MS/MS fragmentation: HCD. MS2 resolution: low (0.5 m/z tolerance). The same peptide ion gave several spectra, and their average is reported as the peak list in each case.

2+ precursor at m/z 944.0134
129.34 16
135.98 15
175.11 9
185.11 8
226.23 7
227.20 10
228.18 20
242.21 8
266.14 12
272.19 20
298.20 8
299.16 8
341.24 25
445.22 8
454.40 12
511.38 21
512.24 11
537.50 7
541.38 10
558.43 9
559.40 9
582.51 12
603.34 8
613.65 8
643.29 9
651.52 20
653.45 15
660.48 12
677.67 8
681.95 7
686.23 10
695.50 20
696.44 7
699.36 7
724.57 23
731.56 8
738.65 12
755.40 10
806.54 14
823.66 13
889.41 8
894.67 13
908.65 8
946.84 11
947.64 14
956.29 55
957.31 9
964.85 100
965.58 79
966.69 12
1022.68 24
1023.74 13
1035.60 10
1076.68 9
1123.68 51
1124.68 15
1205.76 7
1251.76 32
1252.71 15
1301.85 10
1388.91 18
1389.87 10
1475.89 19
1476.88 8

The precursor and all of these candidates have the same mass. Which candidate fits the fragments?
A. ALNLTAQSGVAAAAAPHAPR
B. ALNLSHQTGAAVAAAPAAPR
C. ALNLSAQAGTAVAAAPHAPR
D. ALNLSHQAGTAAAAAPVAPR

It is B, ALNLSHQTGAAVAAAPAAPR. Count of matched b and y ions: 7 for A, 18 for B, 10 for C and 13 for D.

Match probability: 99%
Interpreted peaks: 965.58 -> y11; 1123.68 -> y13; 1251.76 -> y14; 1022.68 -> y12; 724.57 -> y8; 511.38 -> y5; 272.19 -> y2; 1475.89 -> y16; 1388.91 -> y15; 653.45 -> y7; 1252.71 -> y14 13C; 1124.68 -> y13 13C; 806.54 -> y9-NH3; 947.64 -> y11-H2O; 1023.74 -> y12 13C; 894.67 -> y10; 823.66 -> y9; 738.65 -> y16^2; 966.69 -> y11 13C; 582.51 -> y6; 1389.87 -> y15 13C; 175.11 -> y1; 1476.88 -> y16 13C; 908.65 -> y19^2; 185.11 -> b2